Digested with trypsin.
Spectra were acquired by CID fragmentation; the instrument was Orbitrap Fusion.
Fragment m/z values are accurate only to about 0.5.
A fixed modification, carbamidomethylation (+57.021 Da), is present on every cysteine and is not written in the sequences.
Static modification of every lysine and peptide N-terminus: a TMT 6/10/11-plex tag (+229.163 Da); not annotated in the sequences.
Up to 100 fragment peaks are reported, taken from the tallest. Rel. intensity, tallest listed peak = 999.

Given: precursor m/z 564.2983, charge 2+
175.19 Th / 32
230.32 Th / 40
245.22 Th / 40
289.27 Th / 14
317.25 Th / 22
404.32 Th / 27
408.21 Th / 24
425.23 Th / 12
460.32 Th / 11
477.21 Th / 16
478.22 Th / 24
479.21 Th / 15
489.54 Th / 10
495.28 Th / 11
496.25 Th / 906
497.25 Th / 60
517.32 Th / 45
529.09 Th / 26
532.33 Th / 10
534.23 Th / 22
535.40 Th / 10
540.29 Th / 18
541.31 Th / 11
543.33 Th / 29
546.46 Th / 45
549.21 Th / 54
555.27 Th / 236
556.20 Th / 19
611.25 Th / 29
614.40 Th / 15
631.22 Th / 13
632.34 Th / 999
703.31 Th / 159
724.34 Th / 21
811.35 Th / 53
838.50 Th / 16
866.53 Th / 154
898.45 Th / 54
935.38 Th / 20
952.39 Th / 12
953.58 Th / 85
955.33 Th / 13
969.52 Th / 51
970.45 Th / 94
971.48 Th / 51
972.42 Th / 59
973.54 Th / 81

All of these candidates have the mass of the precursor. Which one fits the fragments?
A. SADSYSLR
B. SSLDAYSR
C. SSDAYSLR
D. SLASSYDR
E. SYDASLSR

The answer is B.

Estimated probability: 0.99
Peaks accounted for: 632.34 (b4), 496.25 (y4), 555.27 (precursor-18^2), 703.31 (b5), 866.53 (b6), 953.58 (b7), 497.25 (y4 13C), 811.35 (y7), 517.32 (b3), 245.22 (y2-17), 175.19 (y1), 611.25 (y5), 404.32 (b2), 408.21 (y3-17), 478.22 (y4-18), 317.25 (b1), 724.34 (y6)